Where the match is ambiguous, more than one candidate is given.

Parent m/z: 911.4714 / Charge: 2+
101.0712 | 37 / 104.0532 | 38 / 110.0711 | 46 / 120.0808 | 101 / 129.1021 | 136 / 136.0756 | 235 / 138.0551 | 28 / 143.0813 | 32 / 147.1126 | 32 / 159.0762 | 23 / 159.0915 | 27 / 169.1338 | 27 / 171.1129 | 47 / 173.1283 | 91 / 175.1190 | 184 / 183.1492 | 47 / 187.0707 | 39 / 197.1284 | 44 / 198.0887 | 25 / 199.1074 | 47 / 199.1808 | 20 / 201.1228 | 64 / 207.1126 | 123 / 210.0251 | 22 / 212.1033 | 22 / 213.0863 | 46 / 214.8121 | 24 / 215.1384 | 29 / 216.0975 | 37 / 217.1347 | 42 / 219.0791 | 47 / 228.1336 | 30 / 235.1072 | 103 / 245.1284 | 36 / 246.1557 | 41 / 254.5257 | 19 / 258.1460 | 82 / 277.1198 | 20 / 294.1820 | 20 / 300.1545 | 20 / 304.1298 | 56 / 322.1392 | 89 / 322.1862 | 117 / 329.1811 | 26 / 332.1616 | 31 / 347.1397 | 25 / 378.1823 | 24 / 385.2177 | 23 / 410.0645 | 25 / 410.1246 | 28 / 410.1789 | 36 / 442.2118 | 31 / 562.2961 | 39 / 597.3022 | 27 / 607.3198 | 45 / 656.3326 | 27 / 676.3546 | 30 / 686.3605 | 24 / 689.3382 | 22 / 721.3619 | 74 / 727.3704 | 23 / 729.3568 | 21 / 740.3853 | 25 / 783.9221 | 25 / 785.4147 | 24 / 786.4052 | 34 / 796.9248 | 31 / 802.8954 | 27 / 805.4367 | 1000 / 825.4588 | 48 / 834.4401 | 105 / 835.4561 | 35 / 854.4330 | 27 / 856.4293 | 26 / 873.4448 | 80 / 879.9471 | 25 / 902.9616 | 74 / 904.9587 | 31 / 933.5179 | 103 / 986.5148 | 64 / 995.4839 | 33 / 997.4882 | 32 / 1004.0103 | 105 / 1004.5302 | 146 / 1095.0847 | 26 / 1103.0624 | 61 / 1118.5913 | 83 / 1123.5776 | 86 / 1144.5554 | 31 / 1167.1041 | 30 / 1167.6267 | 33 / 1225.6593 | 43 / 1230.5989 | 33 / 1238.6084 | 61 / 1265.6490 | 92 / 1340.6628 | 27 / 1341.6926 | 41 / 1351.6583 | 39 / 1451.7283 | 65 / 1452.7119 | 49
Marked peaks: none
Possible peptides: none found
Precursor neutral mass: 1820.928 Da

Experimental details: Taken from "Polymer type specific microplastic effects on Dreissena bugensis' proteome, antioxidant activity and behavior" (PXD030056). Material from Dreissena rostriformis bugensis was analysed. Sample conditions: material: digestive gland. Enzyme used for proteolysis: trypsin. Data acquired on Q Exactive HF-X.